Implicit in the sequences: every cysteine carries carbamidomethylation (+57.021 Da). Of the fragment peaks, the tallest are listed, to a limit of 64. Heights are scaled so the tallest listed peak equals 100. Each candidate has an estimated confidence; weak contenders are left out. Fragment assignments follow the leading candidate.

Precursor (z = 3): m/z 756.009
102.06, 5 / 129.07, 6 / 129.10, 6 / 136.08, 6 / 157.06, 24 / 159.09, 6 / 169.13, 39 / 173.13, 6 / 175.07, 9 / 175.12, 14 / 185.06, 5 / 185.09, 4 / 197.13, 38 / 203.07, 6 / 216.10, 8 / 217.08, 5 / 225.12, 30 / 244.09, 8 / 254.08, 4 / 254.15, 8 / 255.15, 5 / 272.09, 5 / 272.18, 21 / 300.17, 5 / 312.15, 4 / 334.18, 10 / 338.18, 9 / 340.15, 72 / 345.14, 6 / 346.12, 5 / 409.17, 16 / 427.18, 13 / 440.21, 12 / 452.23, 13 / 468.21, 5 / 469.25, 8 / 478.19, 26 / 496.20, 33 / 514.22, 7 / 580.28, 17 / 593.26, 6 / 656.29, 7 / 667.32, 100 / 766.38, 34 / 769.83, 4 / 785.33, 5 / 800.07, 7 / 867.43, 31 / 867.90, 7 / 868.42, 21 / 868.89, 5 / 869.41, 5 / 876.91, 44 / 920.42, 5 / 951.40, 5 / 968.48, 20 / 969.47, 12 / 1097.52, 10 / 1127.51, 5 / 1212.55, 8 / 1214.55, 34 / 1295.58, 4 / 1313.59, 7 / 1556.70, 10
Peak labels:
m/z 175.12: y1 +R
m/z 338.18: y2 +Y
m/z 452.23: y3 +N
m/z 580.28: y4 +Q
m/z 667.32: y5 +S
m/z 766.38: y6 +V
m/z 867.43: y7 +T
m/z 968.48: y8 +T
m/z 1097.52: y9 +E
m/z 1212.55: y10 +D
m/z 1313.59: y11 +T
m/z 1556.70: y14 +GGE
m/z 876.91: y16++ +PV
m/z 920.42: y17++ +S
m/z 225.12: b2 +(-17.03)-QI
m/z 340.15: b3 +D
m/z 427.18: b4 +S
m/z 514.22: b5 +S
m/z 1295.58: y11-H2O
m/z 769.83: y14-H2O++
m/z 867.90: y16-H2O++
m/z 409.17: b4-H2O
m/z 496.20: b5-H2O
m/z 593.26: b6-H2O
m/z 197.13: a2
m/z 312.15: a3
m/z 157.06: internal-SS-H2O
m/z 175.07: internal-SS
m/z 185.06: internal-DS-H2O
m/z 185.09: internal-SP
m/z 203.07: internal-DS
m/z 216.10: internal-SQ
m/z 217.08: internal-TD
m/z 244.09: internal-GGE
m/z 254.15: internal-PVG
m/z 345.14: internal-GGET
m/z 346.12: internal-ETD
m/z 440.21: internal-PVGGE
m/z 102.06: immonium E
m/z 136.08: immonium Y
Proposed peptides: {"(-17.03)-QIDSSPVGGETDETTVSQNYR": "firm"}
Calculated mass: 2265.0033 Da
Intensity explained: 72%
Cleavages seen: 16 of 20
Protein match: Protein transport protein Sec16A (SEC16A, O15027)
Species: Homo sapiens
Order not shown by the fragments: Q1-I2, P6-V7, G8-E10

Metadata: Sample origin: Homo sapiens. Recorded for this sample: strain: HEK293T; medium: DMEM with 10% fetal calf serum and 2 mM glutamine; method: Q Exactive, HCD, label-free. Proteins were proteolysed with trypsin. Precursors were fragmented using HCD.